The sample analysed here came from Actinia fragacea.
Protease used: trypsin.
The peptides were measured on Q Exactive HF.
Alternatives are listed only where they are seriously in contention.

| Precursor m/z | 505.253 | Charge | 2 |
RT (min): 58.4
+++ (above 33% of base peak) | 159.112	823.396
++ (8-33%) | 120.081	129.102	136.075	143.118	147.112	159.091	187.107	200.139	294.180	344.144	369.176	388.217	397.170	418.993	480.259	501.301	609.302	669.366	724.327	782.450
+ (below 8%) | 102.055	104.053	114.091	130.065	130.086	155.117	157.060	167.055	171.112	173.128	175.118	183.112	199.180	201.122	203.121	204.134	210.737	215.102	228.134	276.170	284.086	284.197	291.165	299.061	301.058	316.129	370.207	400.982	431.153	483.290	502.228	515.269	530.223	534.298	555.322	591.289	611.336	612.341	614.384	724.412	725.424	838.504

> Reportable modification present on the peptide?
No, none to report.

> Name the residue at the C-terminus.
Lysine (K)

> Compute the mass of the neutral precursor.
1008.491 Da, found by subtracting 1.00728 from the m/z and multiplying the difference by 2.

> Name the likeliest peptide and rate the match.
  SVVDEWFK | 99%

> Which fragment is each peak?
159.112 -> a2, 823.396 -> y6, 187.107 -> b2, 724.327 -> y5, 294.180 -> y2, 159.091 -> immonium W, 147.112 -> y1, 609.302 -> y4, 129.102 -> y1-H2O, 344.144 -> int. VDE, 120.081 -> immonium F, 480.259 -> y3, 431.153 -> int. DEW, 530.223 -> int. VDEW, 215.102 -> int. VD, 130.086 -> y1-NH3, 316.129 -> int. EW, 102.055 -> immonium E, 276.170 -> y2-H2O, 591.289 -> y4-H2O

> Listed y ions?
y1, y2, y3, y4, y5 and y6.

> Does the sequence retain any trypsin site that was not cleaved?
Zero.

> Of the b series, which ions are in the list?
b2.